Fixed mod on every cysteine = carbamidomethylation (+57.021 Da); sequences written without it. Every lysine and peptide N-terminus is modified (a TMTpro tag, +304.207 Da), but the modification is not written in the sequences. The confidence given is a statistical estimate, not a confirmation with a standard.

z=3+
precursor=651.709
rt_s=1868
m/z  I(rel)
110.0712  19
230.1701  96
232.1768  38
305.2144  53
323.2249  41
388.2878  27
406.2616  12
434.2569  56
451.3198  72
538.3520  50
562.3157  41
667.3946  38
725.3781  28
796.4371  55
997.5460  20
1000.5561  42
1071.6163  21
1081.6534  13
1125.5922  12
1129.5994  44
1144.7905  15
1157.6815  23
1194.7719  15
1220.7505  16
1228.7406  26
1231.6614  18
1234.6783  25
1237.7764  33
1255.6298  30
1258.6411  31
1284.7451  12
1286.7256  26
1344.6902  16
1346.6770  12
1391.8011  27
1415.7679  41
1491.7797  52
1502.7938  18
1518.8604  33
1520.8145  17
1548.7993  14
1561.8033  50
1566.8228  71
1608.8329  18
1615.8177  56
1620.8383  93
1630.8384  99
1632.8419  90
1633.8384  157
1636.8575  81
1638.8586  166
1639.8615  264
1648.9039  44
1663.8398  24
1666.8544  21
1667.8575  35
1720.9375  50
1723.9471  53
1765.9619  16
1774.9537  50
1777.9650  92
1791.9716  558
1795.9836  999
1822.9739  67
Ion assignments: 451.3198 [y1], 538.3520 [y2], 667.3946 [y3], 796.4371 [y4], 1228.7406 [y5], 1391.8011 [y6], 434.2569 [b1], 562.3157 [b2], 725.3781 [b3], 1157.6815 [b4], 1286.7256 [b5], 1415.7679 [b6], 1502.7938 [b7], 406.2616 [a1], 305.2144 [cleaved tag]
Peptide call: EQYKEESK, 0.90
Mods: only the fixed ones
Intensity explained: 13%
Protein: Heterogeneous nuclear ribonucleoprotein U (Hnrnpu, Q6IMY8)
Taxon: Rattus norvegicus
Measured neutral mass: 1952.105 Da
Order not shown by the fragments: none

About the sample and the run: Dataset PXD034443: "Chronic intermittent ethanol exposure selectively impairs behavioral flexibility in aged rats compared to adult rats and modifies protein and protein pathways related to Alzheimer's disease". Sample from Rattus norvegicus. Sample details: material: hippocampus; time: aged (70 weeks old at start); tmt mix: ethanol gavage and water gavage rats; fraction: 23. The peptides result from digestion with trypsin. The instrument was Q Exactive HF.